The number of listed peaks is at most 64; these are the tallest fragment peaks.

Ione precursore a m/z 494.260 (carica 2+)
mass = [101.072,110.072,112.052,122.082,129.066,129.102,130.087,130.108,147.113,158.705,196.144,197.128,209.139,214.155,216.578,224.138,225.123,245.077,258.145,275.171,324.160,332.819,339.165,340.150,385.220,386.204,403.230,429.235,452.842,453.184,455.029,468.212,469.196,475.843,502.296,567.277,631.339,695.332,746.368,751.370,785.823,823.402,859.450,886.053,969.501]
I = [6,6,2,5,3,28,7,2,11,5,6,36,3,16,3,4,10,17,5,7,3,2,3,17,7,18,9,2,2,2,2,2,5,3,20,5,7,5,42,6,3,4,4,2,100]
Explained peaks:
y1 +K	147.113
y2 +Q	275.171
y3 +Q	403.230
y4 +V	502.296
y5 +E	631.339
y6 +D	746.368
y7 +L	859.450
y1-H2O	129.102
y1-NH3	130.087
y2-NH3	258.145
y3-H2O	385.220
y3-NH3	386.204
b2-H2O	224.138
b2-NH3	225.123
b3-H2O	339.165
b3-NH3	340.150
b4-H2O	468.212
b4-NH3	469.196
b5-H2O	567.277
b6-H2O	695.332
b7-H2O	823.402
a1	101.072
a2	214.155
DE internal	245.077
Interpretation: QLDEVQQK, near certain
PTMs: none; Calculated mass: 986.5033 Da; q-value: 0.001; Protein: Protein HemX (hemX, P09127); Protein positions: 114-121; Taxon: Escherichia coli; Measured neutral mass: 986.505 Da; Order taken from the database: none

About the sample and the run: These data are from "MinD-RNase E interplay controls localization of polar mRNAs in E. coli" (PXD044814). Sample origin: Escherichia coli. The study asks which proteins localize E. coli mRNAs to the cell poles. Polar transcripts tagged with MS2 binding sites, or an untagged binding-site control, were expressed in a minicell-producing strain. Proteins bound to MS2-GFP were pulled down from purified minicells with anti-GFP and identified by LC-MS/MS. Sample details: strain: chi1488 (minicell-producing); material: minicells (cell poles); extract: anti-GFP pull-down of MS2-GFP-bound RNA, on-bead tryptic digest. Enzyme: trypsin. Instrument = Q Exactive Plus. Charge deconvolution was applied to those fragments whose charge was readable.